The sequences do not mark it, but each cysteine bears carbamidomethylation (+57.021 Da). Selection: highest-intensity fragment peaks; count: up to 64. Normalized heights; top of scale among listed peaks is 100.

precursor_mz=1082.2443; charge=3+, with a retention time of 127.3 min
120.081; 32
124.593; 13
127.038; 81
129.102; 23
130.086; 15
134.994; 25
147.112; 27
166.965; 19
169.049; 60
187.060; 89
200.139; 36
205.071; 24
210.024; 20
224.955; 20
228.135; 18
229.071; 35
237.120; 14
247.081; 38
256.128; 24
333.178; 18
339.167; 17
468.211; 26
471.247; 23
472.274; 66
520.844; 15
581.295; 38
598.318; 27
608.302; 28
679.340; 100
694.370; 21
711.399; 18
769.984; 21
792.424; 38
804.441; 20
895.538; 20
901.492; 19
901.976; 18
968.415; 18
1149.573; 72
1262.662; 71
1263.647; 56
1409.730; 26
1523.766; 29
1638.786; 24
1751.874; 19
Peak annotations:
679.340 y_6+
1149.573 y_10+
1262.662 y_11+
792.424 y_7+
581.295 b_5-NH3+
200.139 a_2+
120.081 Imm-F
1523.766 y_13+
608.302 y_5+
147.112 y_1+
598.318 b_5+
468.211 b_4-NH3+
1409.730 y_12+
1638.786 y_14+
471.247 int LDEI
129.102 y_1-H2O+
694.370 b_6-NH3+
1751.874 y_15+
711.399 b_6+
228.135 b_2+
333.178 y_3+
339.167 b_3-NH3+
130.086 y_1-NH3+
Suggested sequence: QVQELIINKDPTLLDNFLDEIIAFQADK as its M+1 isotope
Probability correct: 90%
Elemental formula: C147H235N35O47; Explained intensity: 51%; Backbone bonds with an ion: 14 of 27; Measured neutral mass: 3243.711 Da (M+1 peak); Residues whose order the peaks leave open: Q1-V2, Q3-L5, I7-L13, D19-I21, F24-Q25, A26-D27

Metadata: Source species: Homo sapiens. Experimental condition: strain: HEK293; material: cells; method: affinity purification LC-MS/MS, Q Exactive. The sample was digested using trypsin. Note that fragmentation was by HCD.